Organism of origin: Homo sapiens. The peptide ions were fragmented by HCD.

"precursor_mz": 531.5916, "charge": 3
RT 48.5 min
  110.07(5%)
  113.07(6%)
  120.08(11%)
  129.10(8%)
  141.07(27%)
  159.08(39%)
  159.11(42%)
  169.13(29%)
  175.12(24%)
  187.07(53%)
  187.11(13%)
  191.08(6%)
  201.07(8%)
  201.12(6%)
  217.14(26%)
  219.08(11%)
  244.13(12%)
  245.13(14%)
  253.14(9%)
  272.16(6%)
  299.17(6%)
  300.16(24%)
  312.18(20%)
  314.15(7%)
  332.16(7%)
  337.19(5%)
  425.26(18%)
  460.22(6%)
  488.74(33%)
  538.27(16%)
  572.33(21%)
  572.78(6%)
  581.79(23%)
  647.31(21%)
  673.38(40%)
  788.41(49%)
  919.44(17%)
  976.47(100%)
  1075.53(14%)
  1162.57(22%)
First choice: GELMSVGMDTFIHR
Reliability: very strong
PTMs: none
Calculated mass: 1591.7487 Da
Matched intensity: 89%
Protein: Serine/threonine-protein kinase STK11 (STK11, Q15831)
Position in protein: 15-28
Protein's organism: Homo sapiens
Residues whose order the peaks leave open: G1-E2
Annotation: imm. H at 110.07; imm. F at 120.08; a2 at 159.08; internal SV-28 at 159.11; y1 at 175.12; b2 at 187.07; internal SV at 187.11; internal MS-28 at 191.08; internal MS-18 at 201.07; internal LM-28 at 217.14; internal MS at 219.08; internal SVG at 244.13; internal LM at 245.13; a3 at 272.16; b3 at 300.16; y2 at 312.18; internal LMS-18 at 314.15; internal LMS at 332.16; y5^2 at 337.19; y3 at 425.26; y7^2 at 460.22; y8^2 at 488.74; y9^2 at 538.27; y4 at 572.33; y10-18^2 at 572.78; y10^2 at 581.79; y11^2 at 647.31; y5 at 673.38; y6 at 788.41; y7 at 919.44; y8 at 976.47; y9 at 1075.53; y10 at 1162.57